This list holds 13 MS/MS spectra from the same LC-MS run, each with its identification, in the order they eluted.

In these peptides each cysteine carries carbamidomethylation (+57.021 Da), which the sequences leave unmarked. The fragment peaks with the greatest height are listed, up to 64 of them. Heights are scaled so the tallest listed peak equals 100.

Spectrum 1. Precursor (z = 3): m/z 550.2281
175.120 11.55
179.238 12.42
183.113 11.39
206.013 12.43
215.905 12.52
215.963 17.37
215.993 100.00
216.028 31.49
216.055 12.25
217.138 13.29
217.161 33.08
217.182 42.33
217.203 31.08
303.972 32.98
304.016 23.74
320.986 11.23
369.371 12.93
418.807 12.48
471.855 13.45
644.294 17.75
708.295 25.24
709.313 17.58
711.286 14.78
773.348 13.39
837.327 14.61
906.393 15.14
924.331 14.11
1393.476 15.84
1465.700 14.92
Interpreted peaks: 175.120 = y1 +R | 708.295 = y5 | 837.327 = y6 +E | 711.286 = b6 | 773.348 = y6-CH4SO
Best candidate: HNLCGETEEEQM(ox)R, 90%
Modified residues: oxidation on M12
Calculated mass: 1647.6617 Da
Precursor error: +0.5 ppm
Cleavages seen: 4 of 12
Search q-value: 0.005
Taxon: Danio rerio

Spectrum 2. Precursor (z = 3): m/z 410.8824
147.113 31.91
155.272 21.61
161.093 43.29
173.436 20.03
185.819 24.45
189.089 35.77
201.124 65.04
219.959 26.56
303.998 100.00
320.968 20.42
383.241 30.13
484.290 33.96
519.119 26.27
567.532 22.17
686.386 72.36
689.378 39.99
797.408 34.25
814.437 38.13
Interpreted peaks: 147.113 = y1 +K | 383.241 = y3 +HV | 484.290 = y4 +T | 686.386 = y6 +TT | 814.437 = y7 +Q | 189.089 = b2 +TS | 161.093 = a2
Best candidate: TSDLQTTTHVK, 99%
Modified residues: none
Calculated mass: 1229.6252 Da
Precursor error: +0.2 ppm
Cleavages seen: 6 of 10
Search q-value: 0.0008
Taxon: Danio rerio

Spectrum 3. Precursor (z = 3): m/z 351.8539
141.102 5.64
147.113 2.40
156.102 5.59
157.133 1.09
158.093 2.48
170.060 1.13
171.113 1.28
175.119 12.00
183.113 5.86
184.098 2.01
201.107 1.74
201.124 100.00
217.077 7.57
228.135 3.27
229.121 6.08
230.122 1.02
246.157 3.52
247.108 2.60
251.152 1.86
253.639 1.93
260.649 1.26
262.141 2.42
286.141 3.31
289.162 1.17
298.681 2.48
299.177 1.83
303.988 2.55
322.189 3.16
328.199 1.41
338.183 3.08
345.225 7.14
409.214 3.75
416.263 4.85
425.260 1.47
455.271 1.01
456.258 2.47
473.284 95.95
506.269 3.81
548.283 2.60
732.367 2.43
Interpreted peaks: 175.119 = y1 +R | 338.183 = y2 +Y | 409.214 = y3 +A | 506.269 = y4 +P | 253.639 = y4 2+ | 732.367 = y6 +PE | 322.189 = b3 +ALH | 548.283 = b5 +PE | 158.093 = y1-NH3 | 157.133 = a2
Best candidate: ALHPEPAYR, 90%
Modified residues: none
Calculated mass: 1052.5403 Da
Precursor error: -0.4 ppm
Cleavages seen: 5 of 8
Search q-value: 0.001
Taxon: Danio rerio

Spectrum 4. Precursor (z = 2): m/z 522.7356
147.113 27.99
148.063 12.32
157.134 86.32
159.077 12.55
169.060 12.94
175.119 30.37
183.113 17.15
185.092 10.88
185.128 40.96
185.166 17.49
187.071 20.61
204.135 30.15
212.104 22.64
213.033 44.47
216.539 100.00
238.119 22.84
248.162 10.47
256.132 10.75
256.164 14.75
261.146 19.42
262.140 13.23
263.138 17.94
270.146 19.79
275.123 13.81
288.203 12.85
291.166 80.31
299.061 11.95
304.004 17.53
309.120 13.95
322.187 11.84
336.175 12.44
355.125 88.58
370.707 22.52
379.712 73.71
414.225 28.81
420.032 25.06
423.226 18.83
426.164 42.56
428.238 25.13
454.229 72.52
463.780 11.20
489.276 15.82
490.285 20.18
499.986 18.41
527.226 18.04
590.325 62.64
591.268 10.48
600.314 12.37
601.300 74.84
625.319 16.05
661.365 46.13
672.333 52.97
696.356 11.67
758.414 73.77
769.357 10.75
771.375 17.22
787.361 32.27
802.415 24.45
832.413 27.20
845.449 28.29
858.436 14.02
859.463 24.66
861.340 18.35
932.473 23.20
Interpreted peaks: 147.113 = y1 +K | 204.135 = y2 +G | 291.166 = y3 +S | 454.229 = y4 +Y | 601.300 = y5 +F | 672.333 = y6 +A | 787.361 = y7 +D | 187.071 = b2 +EG | 769.357 = y7-H2O | 169.060 = b2-H2O | 355.125 = b4-H2O | 426.164 = b5-H2O | 159.077 = a2
Best candidate: EGADAFYSGK, 99%
Modified residues: none
Calculated mass: 1043.4560 Da
Precursor error: +0.6 ppm
Cleavages seen: 8 of 9
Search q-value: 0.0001
Taxon: Danio rerio
Probable co-eluting peptide: LSSPATLNSR (2+, m/z 523.29): 175.119 = y1 | 489.276 = y4 | 590.325 = y5 | 661.365 = y6 | 758.414 = y7 | 845.449 = y8 | 932.473 = y9

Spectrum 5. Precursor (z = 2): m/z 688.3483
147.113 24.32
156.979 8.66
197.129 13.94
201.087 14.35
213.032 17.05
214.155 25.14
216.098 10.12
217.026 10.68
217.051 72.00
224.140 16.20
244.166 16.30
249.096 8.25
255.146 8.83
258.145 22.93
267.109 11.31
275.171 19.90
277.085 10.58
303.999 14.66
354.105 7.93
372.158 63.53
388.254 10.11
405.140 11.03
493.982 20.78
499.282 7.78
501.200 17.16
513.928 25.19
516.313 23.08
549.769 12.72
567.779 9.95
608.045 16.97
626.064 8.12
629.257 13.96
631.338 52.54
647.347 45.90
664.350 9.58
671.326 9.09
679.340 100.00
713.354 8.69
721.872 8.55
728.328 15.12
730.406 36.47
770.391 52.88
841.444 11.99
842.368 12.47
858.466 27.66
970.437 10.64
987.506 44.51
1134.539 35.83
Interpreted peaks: 147.113 = y1 +K | 275.171 = y2 +Q | 388.254 = y3 +I | 516.313 = y4 +Q | 631.338 = y5 +D | 730.406 = y6 +V | 858.466 = y7 +Q | 987.506 = y8 +E | 1134.539 = y9 +M(ox) | 567.779 = y9 2+ | 258.145 = y2-NH3 | 499.282 = y4-NH3 | 841.444 = y7-NH3 | 224.140 = b2-H2O | 372.158 = b3-NH3 | 501.200 = b4-NH3 | 629.257 = b5-NH3 | 728.328 = b6-NH3 | 842.368 = b7-H2O | 970.437 = b8-H2O | 214.155 = a2 | 679.340 = precursor-H2O 2+ | 277.085 = int M(ox)E | 405.140 = int M(ox)EQ
Best candidate: QLM(ox)EQVDQIQK, 99%
Modified residues: oxidation on M3
Calculated mass: 1374.6813 Da
Precursor error: +0.5 ppm
Cleavages seen: 9 of 10
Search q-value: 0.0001
Taxon: Danio rerio

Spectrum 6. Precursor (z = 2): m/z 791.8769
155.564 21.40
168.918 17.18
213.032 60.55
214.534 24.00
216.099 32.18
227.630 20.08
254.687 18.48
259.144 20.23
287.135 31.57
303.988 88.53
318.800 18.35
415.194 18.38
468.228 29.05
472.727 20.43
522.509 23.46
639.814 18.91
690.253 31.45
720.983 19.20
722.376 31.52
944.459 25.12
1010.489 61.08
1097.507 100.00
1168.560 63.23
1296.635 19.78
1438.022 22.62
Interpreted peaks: 722.376 = y7 | 1010.489 = y11 | 1097.507 = y12 +S | 1168.560 = y13 +A | 1296.635 = y14 +Q | 216.099 = b3 +TGG | 287.135 = b4 +A | 415.194 = b5 +Q | 639.814 = y14-H2O 2+ | 468.228 = b6-H2O
Best candidate: TGGAQASGGSSSGFGNLK, 90%
Modified residues: none
Calculated mass: 1581.7383 Da
Precursor error: +0.6 ppm
Cleavages seen: 6 of 17
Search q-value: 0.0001
Taxon: Danio rerio

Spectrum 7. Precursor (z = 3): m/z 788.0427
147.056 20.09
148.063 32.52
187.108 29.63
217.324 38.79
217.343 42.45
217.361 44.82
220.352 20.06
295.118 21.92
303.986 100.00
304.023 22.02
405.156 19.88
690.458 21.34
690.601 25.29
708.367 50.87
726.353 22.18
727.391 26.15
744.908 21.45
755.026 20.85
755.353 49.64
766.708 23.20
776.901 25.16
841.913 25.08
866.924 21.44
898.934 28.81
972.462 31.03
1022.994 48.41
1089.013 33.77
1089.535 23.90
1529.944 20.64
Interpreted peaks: 708.367 = y12 2+ | 776.901 = y13 2+ +H | 898.934 = y15 2+ +DE | 972.462 = y16 2+ +F | 1022.994 = y17 2+ +T | 755.026 = y19 3+ +SM | 187.108 = b2 +VS | 755.353 = b13-NH3 2+ | 766.708 = precursor-CH4SO 3+
Best candidate: VSMTFDEHPRPQTTLEQM(ox)AK, 90%
Modified residues: oxidation on M18
Calculated mass: 2361.1093 Da
Precursor error: -1.3 ppm
Cleavages seen: 7 of 19
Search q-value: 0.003
Taxon: Danio rerio

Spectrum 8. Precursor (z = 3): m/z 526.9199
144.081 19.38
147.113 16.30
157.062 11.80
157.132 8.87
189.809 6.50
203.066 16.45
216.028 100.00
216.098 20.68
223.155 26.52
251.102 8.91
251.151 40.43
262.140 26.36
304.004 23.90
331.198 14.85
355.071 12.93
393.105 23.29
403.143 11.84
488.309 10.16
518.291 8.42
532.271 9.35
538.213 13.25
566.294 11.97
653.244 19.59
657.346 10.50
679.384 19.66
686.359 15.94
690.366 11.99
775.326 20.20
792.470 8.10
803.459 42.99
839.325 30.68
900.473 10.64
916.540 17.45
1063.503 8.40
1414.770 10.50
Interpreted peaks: 147.113 = y1 +K | 331.198 = y3 +PS | 686.359 = y6 +AFH | 900.473 = y8 +DV | 1063.503 = y9 +Y | 532.271 = y9 2+ | 203.066 = b2 +SD | 403.143 = b4 +EA
Best candidate: SDEAIYDVAFHPSK, 99%
Modified residues: none
Calculated mass: 1577.7362 Da
Precursor error: +1.1 ppm
Cleavages seen: 7 of 13
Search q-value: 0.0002
Taxon: Danio rerio

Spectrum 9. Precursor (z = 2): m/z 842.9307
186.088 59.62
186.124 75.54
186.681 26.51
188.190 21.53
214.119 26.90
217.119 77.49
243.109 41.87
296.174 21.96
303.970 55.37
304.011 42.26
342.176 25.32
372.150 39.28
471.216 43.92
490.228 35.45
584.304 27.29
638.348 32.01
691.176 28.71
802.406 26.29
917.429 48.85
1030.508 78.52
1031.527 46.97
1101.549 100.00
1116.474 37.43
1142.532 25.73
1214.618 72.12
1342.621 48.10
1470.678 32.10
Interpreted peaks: 490.228 = y4 | 802.406 = y7 +NVV | 917.429 = y8 +D | 1030.508 = y9 +L | 1101.549 = y10 +A | 1214.618 = y11 +L | 186.088 = b2 +AN | 372.150 = b4 +AD | 471.216 = b5 +V | 584.304 = b6 +L | 186.124 = int NV-CO | 214.119 = int NV
Best candidate: ANADVLALDNVVNNDK, 99%
Modified residues: none
Calculated mass: 1683.8428 Da
Precursor error: +2.4 ppm
Cleavages seen: 8 of 15
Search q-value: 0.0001
Taxon: Danio rerio

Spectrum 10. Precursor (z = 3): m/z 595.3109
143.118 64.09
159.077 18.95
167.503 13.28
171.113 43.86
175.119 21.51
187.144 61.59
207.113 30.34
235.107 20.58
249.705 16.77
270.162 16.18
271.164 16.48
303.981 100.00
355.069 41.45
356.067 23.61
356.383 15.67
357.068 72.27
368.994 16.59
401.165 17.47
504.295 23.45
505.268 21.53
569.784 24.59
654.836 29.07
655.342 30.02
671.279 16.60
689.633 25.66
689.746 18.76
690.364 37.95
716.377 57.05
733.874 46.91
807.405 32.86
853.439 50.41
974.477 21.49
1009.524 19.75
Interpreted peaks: 175.119 = y1 +R | 504.295 = y4 +MVV | 716.377 = y6 +PD | 853.439 = y7 +H | 1009.524 = y9 +GV | 505.268 = y9 2+ | 569.784 = y10 2+ +E | 654.836 = y12 2+ +AV | 690.364 = y13 2+ +A | 733.874 = y14 2+ +S | 807.405 = y15 2+ +F | 171.113 = b2 +AV | 143.118 = a2 | 159.077 = int SA | 207.113 = int FS-CO | 235.107 = int FS | 655.342 = y12 2+ iso1
Best candidate: AVFSAAVEGVHPDMVVR, 99%
Modified residues: none
Calculated mass: 1782.9087 Da
Precursor error: +1.2 ppm
Cleavages seen: 10 of 16
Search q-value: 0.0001
Taxon: Danio rerio

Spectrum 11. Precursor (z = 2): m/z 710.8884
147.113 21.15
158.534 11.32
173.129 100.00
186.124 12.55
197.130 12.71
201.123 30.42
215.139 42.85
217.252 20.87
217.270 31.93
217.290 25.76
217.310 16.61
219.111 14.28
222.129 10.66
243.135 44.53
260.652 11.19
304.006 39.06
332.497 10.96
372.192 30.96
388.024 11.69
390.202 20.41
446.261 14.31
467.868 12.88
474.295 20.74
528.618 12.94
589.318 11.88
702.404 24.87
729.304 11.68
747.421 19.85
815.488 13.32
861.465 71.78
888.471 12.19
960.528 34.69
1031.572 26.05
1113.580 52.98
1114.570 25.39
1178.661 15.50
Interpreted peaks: 147.113 = y1 +K | 446.261 = y4 +GEL | 747.421 = y7 +SLT | 861.465 = y8 +N | 960.528 = y9 +V | 1031.572 = y10 +A | 243.135 = b2 +EL | 390.202 = b3 +F | 372.192 = b3-H2O | 215.139 = a2
Best candidate: ELFAVNSLTGELK, 99%
Modified residues: none
Calculated mass: 1419.7609 Da
Precursor error: +0.9 ppm
Cleavages seen: 7 of 12
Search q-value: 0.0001
Taxon: Danio rerio

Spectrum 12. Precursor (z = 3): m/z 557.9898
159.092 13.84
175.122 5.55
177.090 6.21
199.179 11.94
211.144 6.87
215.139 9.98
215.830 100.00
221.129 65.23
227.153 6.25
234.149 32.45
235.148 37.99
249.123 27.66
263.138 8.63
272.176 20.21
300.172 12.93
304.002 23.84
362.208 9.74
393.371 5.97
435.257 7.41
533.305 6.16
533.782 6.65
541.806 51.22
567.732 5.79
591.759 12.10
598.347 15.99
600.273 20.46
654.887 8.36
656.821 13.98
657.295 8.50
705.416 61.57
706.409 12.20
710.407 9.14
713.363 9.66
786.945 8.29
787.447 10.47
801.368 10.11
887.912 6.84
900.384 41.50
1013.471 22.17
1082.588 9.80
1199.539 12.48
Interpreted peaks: 175.122 = y1 +R | 1082.588 = y9 | 541.806 = y9 2+ | 598.347 = y10 2+ +L | 654.887 = y11 2+ +L | 705.416 = y12 2+ +T | 786.945 = y13 2+ +Y | 263.138 = b2 +VY | 235.148 = a2 | 787.447 = y13 2+ iso1
Best candidate: VYTLLPLLANNRER, 90%
Modified residues: none
Calculated mass: 1670.9468 Da
Precursor error: +0.5 ppm
Cleavages seen: 6 of 13
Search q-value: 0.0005
Taxon: Danio rerio
Probable co-eluting peptide: TFLIWINEEDHTR (3+, m/z 558.61): 249.123 = b2 | 362.208 = b3 | 657.295 = y5 | 900.384 = y7 | 1199.539 = y9

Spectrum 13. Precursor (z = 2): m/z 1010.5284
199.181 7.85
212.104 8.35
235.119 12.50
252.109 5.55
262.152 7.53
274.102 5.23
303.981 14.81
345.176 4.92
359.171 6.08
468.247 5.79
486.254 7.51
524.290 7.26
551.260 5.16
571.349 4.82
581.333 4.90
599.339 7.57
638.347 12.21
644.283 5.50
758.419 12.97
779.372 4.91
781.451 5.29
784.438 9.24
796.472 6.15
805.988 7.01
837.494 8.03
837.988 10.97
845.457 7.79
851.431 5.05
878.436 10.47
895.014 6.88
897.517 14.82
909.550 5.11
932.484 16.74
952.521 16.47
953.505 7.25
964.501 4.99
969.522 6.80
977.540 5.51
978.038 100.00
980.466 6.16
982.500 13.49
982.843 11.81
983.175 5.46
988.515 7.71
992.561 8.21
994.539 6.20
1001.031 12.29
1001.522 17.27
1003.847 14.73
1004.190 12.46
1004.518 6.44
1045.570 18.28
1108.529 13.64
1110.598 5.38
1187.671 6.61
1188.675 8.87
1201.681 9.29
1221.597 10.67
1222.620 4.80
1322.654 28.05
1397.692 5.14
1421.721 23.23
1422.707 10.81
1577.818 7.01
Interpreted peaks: 851.431 = y7 | 980.466 = y8 +E | 1108.529 = y9 +Q | 1221.597 = y10 +L | 1322.654 = y11 +T | 1421.721 = y12 +V | 1577.818 = y14 +GV | 599.339 = b6 | 581.333 = b6-H2O | 781.451 = b8-H2O | 199.181 = a2 | 571.349 = a6 | 1001.522 = precursor-H2O 2+
Best candidate: LISEGVVTLQEFEEEVAK, 90%
Modified residues: none
Calculated mass: 2019.0412 Da
Precursor error: +0.5 ppm
Cleavages seen: 7 of 17
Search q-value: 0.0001
Taxon: Danio rerio

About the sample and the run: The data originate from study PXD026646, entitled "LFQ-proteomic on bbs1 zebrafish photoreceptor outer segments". Derived from Danio rerio. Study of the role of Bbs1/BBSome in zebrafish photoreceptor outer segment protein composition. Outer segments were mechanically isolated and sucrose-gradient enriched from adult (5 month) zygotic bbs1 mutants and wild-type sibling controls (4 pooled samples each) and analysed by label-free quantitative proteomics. Sample conditions: material: photoreceptor outer segments (retina); genotype: bbs1 knockout; time: adult, 5 months; extract: sucrose gradient enriched outer segments. The proteins were cleaved with trypsin. Measured on Q Exactive HF (HCD).